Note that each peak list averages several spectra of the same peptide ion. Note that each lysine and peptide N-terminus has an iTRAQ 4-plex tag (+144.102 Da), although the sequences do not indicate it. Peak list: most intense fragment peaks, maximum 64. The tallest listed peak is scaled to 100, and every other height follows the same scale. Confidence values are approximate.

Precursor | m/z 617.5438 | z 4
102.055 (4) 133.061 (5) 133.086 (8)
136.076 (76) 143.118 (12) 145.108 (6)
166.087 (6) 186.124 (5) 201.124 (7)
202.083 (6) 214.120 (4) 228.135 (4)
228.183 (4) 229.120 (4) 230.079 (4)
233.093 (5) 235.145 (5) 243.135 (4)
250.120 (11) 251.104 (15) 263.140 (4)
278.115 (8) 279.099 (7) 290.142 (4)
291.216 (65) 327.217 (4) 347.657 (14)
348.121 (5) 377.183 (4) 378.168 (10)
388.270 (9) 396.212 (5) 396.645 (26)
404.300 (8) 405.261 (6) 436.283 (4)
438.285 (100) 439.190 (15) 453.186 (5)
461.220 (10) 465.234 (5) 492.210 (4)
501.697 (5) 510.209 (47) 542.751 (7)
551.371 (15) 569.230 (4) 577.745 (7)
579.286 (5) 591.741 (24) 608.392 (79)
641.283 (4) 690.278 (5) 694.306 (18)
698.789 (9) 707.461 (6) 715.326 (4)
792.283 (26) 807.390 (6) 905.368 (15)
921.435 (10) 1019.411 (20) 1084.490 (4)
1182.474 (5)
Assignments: 136.076 [imm Y], 145.108 [intact tag], 186.124 [internal NV-CO], 201.124 [internal DI-CO], 202.083 [internal SN], 214.120 [internal NV], 228.135 [internal IN], 229.120 [internal DI], 230.079 [internal ND], 233.093 [internal YS-H2O], 235.145 [internal YV-CO], 250.120 [internal NY-CO], 251.104 [internal YS], 263.140 [internal YV], 278.115 [internal NY], 279.099 [internal DY], 290.142 [b4-H3PO4(2+)], 291.216 [y1], 347.657 [b5-H3PO4(2+)], 377.183 [internal NYV], 378.168 [internal YVD], 396.212 [b2], 396.645 [b5(2+)], 438.285 [y2], 453.186 [b6(2+)], 461.220 [b7-H3PO4(2+)], 465.234 [b3-H3PO4], 492.210 [internal NYVD], 501.697 [b7-NH3(2+)], 510.209 [b7(2+)], 542.751 [b8-H3PO4(2+)], 551.371 [y3], 591.741 [b8(2+)], 608.392 [y4], 690.278 [b10-NH3(2+)], 694.306 [b5-H3PO4], 698.789 [b10(2+)], 707.461 [y5], 792.283 [b5], 807.390 [b6-H3PO4], 905.368 [b6], 921.435 [b7-H3PO4], 1019.411 [b7], 1084.490 [b8-H3PO4], 1182.474 [b8]
Peptide matches:
1. HNS[Phospho]NDINYVDYSNVGIFK	confident, 99%
PTMs: phosphorylation on S3
Chemical formula: C101[13C]6H160N27[15N]2O36P
Theoretical neutral mass: 2466.1460 Da
Intensity explained: 86%
Bond coverage: 11 of 17
Stretches of unproven order: H1-N2, S3-D5, V9-D10, Y11-N13

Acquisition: Species sampled: Plasmodium falciparum. Fragmentation: HCD.